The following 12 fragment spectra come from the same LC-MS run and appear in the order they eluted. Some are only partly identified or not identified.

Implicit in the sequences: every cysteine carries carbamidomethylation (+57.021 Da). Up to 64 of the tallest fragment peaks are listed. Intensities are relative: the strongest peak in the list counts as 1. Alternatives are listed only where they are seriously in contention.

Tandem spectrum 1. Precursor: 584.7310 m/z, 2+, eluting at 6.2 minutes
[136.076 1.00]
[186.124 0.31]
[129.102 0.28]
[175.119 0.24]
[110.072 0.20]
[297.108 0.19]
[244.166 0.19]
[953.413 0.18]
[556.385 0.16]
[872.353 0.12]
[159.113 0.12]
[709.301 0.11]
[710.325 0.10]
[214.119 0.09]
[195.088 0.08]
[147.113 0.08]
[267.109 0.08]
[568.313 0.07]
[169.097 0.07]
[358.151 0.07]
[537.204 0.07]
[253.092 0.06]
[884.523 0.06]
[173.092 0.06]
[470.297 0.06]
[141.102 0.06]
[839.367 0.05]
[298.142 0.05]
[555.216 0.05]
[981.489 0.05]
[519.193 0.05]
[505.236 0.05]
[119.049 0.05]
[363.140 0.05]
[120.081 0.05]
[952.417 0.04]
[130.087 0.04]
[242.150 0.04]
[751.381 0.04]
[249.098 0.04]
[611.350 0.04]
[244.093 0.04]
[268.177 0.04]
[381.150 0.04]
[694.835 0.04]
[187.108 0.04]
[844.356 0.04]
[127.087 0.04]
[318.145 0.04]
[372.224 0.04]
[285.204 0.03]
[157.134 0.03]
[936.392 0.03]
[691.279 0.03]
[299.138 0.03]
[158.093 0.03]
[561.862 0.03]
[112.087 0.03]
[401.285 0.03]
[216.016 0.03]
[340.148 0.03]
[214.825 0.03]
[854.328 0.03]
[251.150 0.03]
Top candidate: EHNSSPGYYD
Certainty: confident
Bond coverage: 4 of 9
Specificity: one end was not made by the enzyme
Ions assigned: 297.108 = y2 +YD; 267.109 = b2 +EH; 381.150 = b3 +N; 555.216 = b5 +SS; 872.353 = b8 +PGY; 249.098 = b2-H2O; 363.140 = b3-H2O; 537.204 = b5-H2O; 691.279 = b7-H2O; 844.356 = a8; 318.145 = internal-PGY; 110.072 = immonium H; 136.076 = immonium Y

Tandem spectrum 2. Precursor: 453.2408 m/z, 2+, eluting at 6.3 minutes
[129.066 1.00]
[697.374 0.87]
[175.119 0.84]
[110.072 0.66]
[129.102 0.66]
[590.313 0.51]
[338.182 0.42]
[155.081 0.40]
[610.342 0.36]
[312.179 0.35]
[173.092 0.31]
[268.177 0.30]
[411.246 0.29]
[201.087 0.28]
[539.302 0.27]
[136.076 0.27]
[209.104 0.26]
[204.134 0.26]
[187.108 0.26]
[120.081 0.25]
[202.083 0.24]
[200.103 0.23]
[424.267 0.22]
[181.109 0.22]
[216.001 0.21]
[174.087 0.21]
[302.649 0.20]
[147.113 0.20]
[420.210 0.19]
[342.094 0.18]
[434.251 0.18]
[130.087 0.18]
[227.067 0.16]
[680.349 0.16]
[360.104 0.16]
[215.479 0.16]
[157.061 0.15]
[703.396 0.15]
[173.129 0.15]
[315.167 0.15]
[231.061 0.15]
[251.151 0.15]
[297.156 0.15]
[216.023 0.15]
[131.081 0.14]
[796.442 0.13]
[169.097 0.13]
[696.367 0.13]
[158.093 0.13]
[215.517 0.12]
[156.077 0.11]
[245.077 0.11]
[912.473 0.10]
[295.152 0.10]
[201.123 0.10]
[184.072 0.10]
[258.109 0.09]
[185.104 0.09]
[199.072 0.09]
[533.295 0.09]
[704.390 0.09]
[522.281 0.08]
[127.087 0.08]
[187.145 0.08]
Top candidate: NSIGLSEGK with an M+1 precursor
Certainty: confident
Bond coverage: 6 of 8
Ions assigned: 147.113 = y1 +K; 204.134 = y2 +G; 420.210 = y4 +SE; 533.295 = y5 +L; 590.313 = y6 +G; 703.396 = y7 +I; 202.083 = b2 +NS; 315.167 = b3 +I; 129.102 = y1-H2O; 130.087 = y1-NH3; 187.108 = y2-NH3; 184.072 = b2-H2O; 297.156 = b3-H2O; 174.087 = a2

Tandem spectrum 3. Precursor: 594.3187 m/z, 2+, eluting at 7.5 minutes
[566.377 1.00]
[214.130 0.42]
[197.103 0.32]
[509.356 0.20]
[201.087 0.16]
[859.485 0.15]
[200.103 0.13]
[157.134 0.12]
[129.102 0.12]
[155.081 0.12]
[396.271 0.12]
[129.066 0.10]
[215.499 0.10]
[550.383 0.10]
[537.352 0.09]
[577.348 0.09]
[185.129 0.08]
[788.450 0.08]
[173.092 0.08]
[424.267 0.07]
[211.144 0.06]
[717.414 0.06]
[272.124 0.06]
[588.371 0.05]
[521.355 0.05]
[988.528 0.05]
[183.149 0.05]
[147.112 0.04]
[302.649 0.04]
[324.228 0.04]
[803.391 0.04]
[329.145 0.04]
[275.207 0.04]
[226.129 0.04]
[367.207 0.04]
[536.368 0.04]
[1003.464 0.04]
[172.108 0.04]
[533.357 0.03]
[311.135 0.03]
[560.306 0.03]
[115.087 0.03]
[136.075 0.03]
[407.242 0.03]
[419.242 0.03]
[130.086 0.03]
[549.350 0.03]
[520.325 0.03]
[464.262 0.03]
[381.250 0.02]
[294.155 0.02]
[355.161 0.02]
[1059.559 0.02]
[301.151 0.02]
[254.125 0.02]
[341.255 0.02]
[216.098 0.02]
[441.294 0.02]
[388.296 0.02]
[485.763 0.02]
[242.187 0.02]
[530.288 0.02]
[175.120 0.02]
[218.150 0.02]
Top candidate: GAAEAAEAELKK
Certainty: confident
Bond coverage: 8 of 11
Specificity: one end was not made by the enzyme
Ions assigned: 147.112 = y1 +K; 275.207 = y2 +K; 588.371 = y5 +AEL; 717.414 = y6 +E; 788.450 = y7 +A; 859.485 = y8 +A; 988.528 = y9 +E; 1059.559 = y10 +A; 530.288 = y10++; 129.066 = b2 +GA; 200.103 = b3 +A; 329.145 = b4 +E; 129.102 = y1-H2O; 130.086 = y1-NH3; 485.763 = y9-H2O++; 311.135 = b4-H2O; 172.108 = a3; 301.151 = a4

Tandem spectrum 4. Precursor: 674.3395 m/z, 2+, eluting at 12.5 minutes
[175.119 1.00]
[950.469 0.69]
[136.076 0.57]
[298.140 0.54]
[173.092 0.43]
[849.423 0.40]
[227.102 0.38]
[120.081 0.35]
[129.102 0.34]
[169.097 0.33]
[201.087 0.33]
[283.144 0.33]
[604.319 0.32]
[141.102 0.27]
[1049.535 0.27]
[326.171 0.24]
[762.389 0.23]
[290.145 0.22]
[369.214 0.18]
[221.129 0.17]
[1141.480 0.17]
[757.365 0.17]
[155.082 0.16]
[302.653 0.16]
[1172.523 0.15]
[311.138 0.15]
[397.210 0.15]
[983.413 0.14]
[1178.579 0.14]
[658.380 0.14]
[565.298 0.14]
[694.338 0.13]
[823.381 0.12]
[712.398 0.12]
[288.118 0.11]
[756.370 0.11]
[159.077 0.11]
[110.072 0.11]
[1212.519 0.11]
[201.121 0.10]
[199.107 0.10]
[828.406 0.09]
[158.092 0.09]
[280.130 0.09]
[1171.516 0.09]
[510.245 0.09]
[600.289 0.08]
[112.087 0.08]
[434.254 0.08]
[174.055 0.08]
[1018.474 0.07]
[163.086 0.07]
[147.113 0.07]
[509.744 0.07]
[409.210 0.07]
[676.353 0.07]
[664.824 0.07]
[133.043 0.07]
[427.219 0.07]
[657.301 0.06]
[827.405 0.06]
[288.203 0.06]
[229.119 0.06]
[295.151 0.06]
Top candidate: APEVTSSAPAFGGR with an M+1 precursor
Certainty: confident
Bond coverage: 7 of 13
Ions assigned: 175.119 = y1 +R; 604.319 = y6; 762.389 = y8 +SA; 849.423 = y9 +S; 950.469 = y10 +T; 1049.535 = y11 +V; 1178.579 = y12 +E; 169.097 = b2 +AP; 298.140 = b3 +E; 397.210 = b4 +V; 158.092 = y1-NH3; 280.130 = b3-H2O; 141.102 = a2; 369.214 = a4; 159.077 = internal-SA; 199.107 = internal-PE-CO; 201.121 = internal-VT; 227.102 = internal-PE; 229.119 = internal-EV; 326.171 = internal-PEV; 427.219 = internal-PEVT; 112.087 = immonium R-NH3; 120.081 = immonium F

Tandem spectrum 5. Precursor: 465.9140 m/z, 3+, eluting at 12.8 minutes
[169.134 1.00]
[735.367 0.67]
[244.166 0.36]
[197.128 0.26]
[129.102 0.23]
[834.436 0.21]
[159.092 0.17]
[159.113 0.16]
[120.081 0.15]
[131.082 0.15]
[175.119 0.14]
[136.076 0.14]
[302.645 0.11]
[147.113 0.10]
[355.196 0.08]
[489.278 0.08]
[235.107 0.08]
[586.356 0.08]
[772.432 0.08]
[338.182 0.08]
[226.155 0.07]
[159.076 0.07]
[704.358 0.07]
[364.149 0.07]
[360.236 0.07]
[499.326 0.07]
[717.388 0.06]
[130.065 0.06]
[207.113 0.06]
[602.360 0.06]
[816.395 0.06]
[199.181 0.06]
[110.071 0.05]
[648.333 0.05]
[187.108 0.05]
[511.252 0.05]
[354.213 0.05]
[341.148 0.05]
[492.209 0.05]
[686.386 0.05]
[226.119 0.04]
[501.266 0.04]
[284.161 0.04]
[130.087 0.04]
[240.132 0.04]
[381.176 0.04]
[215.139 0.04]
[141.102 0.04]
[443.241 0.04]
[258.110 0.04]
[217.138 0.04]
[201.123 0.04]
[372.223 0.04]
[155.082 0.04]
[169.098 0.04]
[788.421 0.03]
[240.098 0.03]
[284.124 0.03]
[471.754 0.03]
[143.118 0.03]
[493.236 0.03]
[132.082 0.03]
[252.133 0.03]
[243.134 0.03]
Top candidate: SVGD(-h2o)LGPADLEGKR
Certainty: doubtful
Competing matches: S(-h2o)VGDLGPADLEGKR (doubtful)
Ions assigned, assuming the first: 175.119 = y1 +R; 360.236 = y3 +GK; 489.278 = y4 +E; 602.360 = y5 +L; 717.388 = y6 +D; 788.421 = y7 +A; 443.241 = y8++ +P; 471.754 = y9++ +G; 187.108 = b2 +SV; 341.148 = b4 +GD(-h2o); 511.252 = b6 +LG; 169.098 = b2-H2O; 226.119 = b3-H2O; 493.236 = b6-H2O; 159.113 = a2

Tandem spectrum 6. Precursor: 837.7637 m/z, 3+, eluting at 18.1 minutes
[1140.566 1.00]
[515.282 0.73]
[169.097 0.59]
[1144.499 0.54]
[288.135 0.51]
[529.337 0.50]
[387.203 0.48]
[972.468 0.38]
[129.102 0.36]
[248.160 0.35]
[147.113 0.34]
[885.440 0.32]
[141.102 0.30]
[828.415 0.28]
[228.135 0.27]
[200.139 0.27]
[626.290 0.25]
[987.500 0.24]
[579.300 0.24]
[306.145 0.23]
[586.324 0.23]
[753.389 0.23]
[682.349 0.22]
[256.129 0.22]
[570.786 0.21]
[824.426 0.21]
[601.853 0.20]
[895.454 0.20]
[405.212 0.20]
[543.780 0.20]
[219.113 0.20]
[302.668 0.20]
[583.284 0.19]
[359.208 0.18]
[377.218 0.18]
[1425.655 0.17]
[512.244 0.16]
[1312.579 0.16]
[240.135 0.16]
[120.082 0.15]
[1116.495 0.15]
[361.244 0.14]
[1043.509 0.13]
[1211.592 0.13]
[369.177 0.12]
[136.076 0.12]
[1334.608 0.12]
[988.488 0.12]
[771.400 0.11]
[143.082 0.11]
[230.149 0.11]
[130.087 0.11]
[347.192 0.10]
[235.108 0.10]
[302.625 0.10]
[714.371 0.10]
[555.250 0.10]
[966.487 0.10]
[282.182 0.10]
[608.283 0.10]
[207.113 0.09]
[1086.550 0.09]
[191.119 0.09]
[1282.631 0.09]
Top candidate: FASVPSGGGGVAVAAAAPASGGGGAAPAAEK with an M+1 precursor
Certainty: confident
Bond coverage: 18 of 30
Ions assigned: 147.113 = y1 +K; 347.192 = y3 +AE; 515.282 = y5 +PA; 586.324 = y6 +A; 714.371 = y8 +GA; 771.400 = y9 +G; 828.415 = y10 +G; 885.440 = y11 +G; 972.468 = y12 +S; 1043.509 = y13 +A; 1140.566 = y14 +P; 570.786 = y14++; 1211.592 = y15 +A; 1282.631 = y16 +A; 219.113 = b2 +FA; 306.145 = b3 +S; 405.212 = b4 +V; 987.500 = b12; 1086.550 = b13 +V; 129.102 = y1-H2O; 130.087 = y1-NH3; 753.389 = y9-H2O; 895.454 = y23-H2O++; 288.135 = b3-H2O; 387.203 = b4-H2O; 191.119 = a2; 377.218 = a4; 141.102 = internal-AP-CO; 143.082 = internal-AA; 169.097 = internal-AP; 228.135 = internal-GVA; 240.135 = internal-AAP; 256.129 = internal-PAS; 369.177 = internal-PAAE; 120.082 = immonium F

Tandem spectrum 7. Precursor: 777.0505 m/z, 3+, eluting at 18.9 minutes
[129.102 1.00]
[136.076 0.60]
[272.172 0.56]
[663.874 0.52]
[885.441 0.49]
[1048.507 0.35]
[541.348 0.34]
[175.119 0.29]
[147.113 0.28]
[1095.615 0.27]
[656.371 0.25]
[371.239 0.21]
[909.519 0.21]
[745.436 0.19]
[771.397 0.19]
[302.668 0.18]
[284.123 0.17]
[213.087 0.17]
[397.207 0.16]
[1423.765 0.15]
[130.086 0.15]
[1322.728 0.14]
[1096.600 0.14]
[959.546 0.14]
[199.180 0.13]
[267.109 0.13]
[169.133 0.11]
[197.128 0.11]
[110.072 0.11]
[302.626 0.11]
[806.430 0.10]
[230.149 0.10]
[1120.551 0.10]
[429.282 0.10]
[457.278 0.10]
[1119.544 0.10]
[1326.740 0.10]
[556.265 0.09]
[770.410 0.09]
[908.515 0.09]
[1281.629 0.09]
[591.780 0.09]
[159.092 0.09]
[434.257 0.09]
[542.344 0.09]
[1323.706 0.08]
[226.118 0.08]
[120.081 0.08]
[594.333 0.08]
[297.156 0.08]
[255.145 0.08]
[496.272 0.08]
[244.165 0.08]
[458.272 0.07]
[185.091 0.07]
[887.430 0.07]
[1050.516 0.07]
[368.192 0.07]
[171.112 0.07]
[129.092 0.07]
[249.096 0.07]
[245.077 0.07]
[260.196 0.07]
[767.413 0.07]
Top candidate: VPDALKSPTGDEAYNDN(deam)GLVPR
Certainty: confident
Bond coverage: 11 of 21
Ions assigned: 175.119 = y1 +R; 272.172 = y2 +P; 371.239 = y3 +V; 541.348 = y5 +GL; 656.371 = y6 +N(deam); 771.397 = y7 +D; 885.441 = y8 +N; 1048.507 = y9 +Y; 1119.544 = y10 +A; 197.128 = b2 +VP; 496.272 = b5 +DAL; 1281.629 = b13; 255.145 = y2-NH3; 169.133 = a2; 284.123 = internal-PDA; 397.207 = internal-PDAL; 136.076 = immonium Y; 1120.551 = y10 13C

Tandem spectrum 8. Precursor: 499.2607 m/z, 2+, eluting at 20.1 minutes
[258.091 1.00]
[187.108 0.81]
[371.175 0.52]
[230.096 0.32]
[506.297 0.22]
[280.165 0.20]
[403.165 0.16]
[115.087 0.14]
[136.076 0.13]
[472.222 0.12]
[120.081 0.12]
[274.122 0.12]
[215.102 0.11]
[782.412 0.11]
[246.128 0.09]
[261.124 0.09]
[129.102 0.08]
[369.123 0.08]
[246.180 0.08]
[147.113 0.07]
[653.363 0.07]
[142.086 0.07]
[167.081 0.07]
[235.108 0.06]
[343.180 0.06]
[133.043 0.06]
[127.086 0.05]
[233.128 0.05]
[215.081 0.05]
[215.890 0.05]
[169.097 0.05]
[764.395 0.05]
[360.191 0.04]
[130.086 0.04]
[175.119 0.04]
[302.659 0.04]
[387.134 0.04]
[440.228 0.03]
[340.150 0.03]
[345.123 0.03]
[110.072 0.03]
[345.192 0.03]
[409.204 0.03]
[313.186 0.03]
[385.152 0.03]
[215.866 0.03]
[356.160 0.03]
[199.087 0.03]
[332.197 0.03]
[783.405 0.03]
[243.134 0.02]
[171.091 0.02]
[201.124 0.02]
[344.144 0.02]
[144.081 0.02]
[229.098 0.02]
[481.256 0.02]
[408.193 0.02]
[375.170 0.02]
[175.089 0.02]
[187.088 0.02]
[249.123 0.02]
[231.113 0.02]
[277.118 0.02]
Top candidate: DVEFPYVK with an M+1 precursor
Certainty: confident
Bond coverage: 5 of 7
Ions assigned: 147.113 = y1 +K; 246.180 = y2 +V; 506.297 = y4 +PY; 653.363 = y5 +F; 782.412 = y6 +E; 215.102 = b2 +DV; 344.144 = b3 +E; 129.102 = y1-H2O; 130.086 = y1-NH3; 764.395 = y6-H2O; 187.108 = a2; 360.191 = internal-PYV; 408.193 = internal-FPY; 120.081 = immonium F; 136.076 = immonium Y

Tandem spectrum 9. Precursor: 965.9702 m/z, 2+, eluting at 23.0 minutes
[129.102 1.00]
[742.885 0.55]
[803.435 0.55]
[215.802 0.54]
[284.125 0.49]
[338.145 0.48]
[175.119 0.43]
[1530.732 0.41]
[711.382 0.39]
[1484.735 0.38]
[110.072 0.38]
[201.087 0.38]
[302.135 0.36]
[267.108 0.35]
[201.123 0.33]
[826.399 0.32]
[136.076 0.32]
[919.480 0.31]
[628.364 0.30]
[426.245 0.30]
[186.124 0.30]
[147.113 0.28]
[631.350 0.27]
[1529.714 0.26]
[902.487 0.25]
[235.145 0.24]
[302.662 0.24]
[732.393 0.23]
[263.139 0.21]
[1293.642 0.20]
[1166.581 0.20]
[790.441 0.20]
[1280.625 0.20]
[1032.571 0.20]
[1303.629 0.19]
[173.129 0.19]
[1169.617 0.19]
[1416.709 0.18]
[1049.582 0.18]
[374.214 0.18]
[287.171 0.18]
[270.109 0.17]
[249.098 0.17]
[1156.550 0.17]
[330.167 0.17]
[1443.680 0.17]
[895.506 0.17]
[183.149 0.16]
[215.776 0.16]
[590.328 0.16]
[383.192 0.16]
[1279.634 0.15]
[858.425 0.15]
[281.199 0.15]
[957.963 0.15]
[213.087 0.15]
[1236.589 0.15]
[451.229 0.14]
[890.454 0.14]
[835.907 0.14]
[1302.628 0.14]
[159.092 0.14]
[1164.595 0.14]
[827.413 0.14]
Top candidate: AETVSYDDFVATGSLGAAR with an M+1 precursor
Certainty: confident
Bond coverage: 11 of 18
Ions assigned: 175.119 = y1 +R; 374.214 = y4 +GAA; 631.350 = y7 +GSL; 732.393 = y8 +T; 803.435 = y9 +A; 1049.582 = y11 +FV; 1164.595 = y12 +D; 1279.634 = y13 +D; 1529.714 = y15 +SY; 201.087 = b2 +AE; 302.135 = b3 +T; 284.125 = b3-H2O; 383.192 = b4-H2O; 330.167 = internal-ETV; 136.076 = immonium Y

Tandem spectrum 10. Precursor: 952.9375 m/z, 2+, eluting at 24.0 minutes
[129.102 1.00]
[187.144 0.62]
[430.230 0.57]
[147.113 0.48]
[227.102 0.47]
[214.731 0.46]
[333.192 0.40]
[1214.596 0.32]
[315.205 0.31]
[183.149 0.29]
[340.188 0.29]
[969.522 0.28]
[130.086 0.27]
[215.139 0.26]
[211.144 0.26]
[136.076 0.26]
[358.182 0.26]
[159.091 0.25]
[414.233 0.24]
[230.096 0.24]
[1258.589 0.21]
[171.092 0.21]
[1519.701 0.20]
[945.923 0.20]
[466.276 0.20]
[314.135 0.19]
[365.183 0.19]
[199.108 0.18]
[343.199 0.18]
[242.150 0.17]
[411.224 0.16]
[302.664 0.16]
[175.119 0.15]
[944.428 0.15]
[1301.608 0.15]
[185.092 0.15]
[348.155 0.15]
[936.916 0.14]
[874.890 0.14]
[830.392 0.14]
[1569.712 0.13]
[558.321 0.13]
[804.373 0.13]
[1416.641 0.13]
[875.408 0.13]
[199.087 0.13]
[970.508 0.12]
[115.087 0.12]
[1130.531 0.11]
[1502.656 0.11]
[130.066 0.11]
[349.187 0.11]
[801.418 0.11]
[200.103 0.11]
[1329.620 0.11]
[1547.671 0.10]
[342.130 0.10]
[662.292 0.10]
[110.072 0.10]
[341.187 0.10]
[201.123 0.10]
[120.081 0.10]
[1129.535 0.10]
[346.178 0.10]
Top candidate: PIM(ox)MSAGELESGNAGEPAK
Certainty: leaning
Competing matches: PIMM(ox)SAGELESGNAGEPAK (doubtful)
Ions assigned, assuming the first: 147.113 = y1 +K; 315.205 = y3 +PA; 830.392 = y9; 1258.589 = y13; 1329.620 = y14 +A; 1416.641 = y15 +S; 1547.671 = y16 +M; 211.144 = b2 +PI; 358.182 = b3 +M(ox); 129.102 = y1-H2O; 130.086 = y1-NH3; 201.123 = y2-NH3; 183.149 = a2; 944.428 = p-NH3++

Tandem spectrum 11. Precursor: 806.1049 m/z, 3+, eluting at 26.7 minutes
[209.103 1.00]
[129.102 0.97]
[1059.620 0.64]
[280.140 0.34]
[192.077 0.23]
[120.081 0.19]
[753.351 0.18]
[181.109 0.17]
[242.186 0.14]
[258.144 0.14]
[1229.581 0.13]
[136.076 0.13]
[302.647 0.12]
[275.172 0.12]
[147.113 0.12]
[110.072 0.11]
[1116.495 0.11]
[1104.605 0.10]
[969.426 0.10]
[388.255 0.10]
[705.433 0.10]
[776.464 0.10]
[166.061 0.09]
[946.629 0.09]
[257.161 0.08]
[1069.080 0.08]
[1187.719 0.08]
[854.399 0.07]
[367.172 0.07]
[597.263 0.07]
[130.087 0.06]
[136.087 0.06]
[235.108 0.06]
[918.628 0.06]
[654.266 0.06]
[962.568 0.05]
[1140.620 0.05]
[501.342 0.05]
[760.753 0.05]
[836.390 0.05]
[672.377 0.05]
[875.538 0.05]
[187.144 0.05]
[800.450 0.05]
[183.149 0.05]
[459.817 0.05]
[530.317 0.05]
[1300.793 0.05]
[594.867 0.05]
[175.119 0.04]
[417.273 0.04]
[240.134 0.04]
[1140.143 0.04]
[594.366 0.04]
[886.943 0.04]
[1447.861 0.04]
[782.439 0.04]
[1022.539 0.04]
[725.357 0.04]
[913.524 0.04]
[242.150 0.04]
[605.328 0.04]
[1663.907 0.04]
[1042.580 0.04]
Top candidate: AHASTEGVTN(deam)FLKPSVAGFLLQK
Certainty: confident
Bond coverage: 18 of 22
Ions assigned: 147.113 = y1 +K; 275.172 = y2 +Q; 388.255 = y3 +L; 501.342 = y4 +L; 705.433 = y6 +GF; 776.464 = y7 +A; 875.538 = y8 +V; 962.568 = y9 +S; 1059.620 = y10 +P; 530.317 = y10++; 1187.719 = y11 +K; 594.366 = y11++; 1300.793 = y12 +L; 1447.861 = y13 +F; 1069.080 = y20++; 1104.605 = y21++ +A; 209.103 = b2 +AH; 280.140 = b3 +A; 367.172 = b4 +S; 597.263 = b6 +TE; 753.351 = b8 +GV; 854.399 = b9 +T; 969.426 = b10 +N(deam); 1116.495 = b11 +F; 1229.581 = b12 +L; 129.102 = y1-H2O; 130.087 = y1-NH3; 257.161 = y2-H2O; 258.144 = y2-NH3; 836.390 = b9-H2O; 181.109 = a2; 725.357 = a8; 242.150 = internal-LQ; 242.186 = internal-LK; 110.072 = immonium H; 120.081 = immonium F; 594.867 = y11++ 13C

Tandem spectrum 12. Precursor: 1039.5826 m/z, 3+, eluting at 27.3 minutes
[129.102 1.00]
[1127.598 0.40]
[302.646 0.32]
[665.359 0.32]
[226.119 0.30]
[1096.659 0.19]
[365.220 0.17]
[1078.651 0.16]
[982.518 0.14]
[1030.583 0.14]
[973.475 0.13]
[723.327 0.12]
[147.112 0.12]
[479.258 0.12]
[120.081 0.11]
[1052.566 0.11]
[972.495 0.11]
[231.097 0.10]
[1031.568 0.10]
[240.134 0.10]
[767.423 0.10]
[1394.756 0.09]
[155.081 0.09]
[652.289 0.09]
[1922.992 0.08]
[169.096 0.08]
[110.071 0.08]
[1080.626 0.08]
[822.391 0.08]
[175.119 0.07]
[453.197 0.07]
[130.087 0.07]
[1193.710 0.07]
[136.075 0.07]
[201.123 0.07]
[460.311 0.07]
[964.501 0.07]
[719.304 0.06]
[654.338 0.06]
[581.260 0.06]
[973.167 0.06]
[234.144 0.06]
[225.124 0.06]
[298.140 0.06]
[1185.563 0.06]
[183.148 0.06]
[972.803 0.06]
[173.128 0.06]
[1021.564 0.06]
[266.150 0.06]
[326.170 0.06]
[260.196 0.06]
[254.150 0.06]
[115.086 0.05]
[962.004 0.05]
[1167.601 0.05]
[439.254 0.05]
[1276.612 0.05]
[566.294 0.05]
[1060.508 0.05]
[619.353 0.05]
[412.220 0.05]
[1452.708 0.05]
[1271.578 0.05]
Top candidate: AEKPDLLTVILPQSLNKQPPESQELLSK with an M+1 precursor
Certainty: fairly confident
Bond coverage: 8 of 27
Ions assigned: 147.112 = y1 +K; 234.144 = y2 +S; 460.311 = y4 +LL; 1127.598 = y10; 1922.992 = y17; 962.004 = y17++; 654.338 = b6; 767.423 = b7 +L; 1080.626 = b10 +TVI; 1193.710 = b11 +L; 129.102 = y1-H2O; 130.087 = y1-NH3

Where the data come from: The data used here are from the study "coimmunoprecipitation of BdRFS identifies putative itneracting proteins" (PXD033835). The sample was prepared from Brachypodium distachyon. The study looks for proteins that interact with the Brachypodium distachyon Regulator of Stress and Flowering protein (BdRFS) in healthy leaf tissue. An N-terminally His-SUMO-tagged BdRFS, truncated by its first 45 residues to make it soluble, was used as bait for co-immunoprecipitation, and the eluted proteins were identified by LC-MS/MS. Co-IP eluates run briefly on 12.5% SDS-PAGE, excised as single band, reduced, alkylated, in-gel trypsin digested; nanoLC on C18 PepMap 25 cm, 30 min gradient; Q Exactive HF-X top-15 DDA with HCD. The sample: material: leaf; health: healthy; extract: co-immunoprecipitation eluate, in-gel trypsin digest. The proteins had been digested by trypsin. Fragmentation: HCD.